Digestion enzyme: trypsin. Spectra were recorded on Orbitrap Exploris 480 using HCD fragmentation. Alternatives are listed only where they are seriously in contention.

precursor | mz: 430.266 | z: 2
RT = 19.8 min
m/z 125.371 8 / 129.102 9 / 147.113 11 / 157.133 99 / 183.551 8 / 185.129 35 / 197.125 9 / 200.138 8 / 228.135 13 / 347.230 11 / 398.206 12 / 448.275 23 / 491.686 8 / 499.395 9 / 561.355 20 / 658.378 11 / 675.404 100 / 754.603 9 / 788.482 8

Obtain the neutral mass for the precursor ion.
858.517 Da, from (m/z − 1.00728) × 2.

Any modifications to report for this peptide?
None to report.

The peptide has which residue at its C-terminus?
K (lysine).

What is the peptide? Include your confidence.
ALNLTSIK
Chance of being right: 99%

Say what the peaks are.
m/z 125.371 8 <?> / 129.102 9 <y1-H2O> / 147.113 11 <y1> / 157.133 99 <a2> / 183.551 8 <?> / 185.129 35 <b2> / 197.125 9 <?> / 200.138 8 <internal LN-CO> / 228.135 13 <internal LN> / 347.230 11 <y3> / 398.206 12 <?> / 448.275 23 <y4> / 491.686 8 <?> / 499.395 9 <?> / 561.355 20 <y5> / 658.378 11 <y6-NH3> / 675.404 100 <y6> / 754.603 9 <?> / 788.482 8 <y7>

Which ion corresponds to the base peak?
Ion y6 is the peak at m/z 675.404: the last 6 residues (NLTSIK), charge 1+.

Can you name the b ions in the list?
b2.